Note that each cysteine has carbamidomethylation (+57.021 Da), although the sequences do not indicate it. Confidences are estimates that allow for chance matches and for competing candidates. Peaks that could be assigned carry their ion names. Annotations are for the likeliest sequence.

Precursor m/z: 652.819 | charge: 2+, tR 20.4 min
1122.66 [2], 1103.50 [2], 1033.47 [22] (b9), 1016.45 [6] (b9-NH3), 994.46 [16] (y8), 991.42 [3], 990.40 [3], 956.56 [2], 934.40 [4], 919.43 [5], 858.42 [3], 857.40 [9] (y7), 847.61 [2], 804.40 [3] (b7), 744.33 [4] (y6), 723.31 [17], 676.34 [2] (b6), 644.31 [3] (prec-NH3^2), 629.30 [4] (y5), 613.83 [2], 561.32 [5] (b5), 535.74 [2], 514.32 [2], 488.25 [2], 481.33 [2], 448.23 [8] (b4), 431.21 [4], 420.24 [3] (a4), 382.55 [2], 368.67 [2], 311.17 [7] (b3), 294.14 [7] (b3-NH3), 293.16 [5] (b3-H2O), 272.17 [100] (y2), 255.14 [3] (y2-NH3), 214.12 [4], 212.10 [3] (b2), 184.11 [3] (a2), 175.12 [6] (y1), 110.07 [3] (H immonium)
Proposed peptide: NPVHLDQNDPR (confidence 99%)
Modifications: none; Calculated monoisotopic mass: 1303.6269 Da; Intensity explained: 76%; Backbone bonds with an ion: 8 of 10; Neutral mass: 1303.623 Da

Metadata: Sample conditions: run type: standard. MS2 fragmentation method: HCD. Material: synthetic peptides.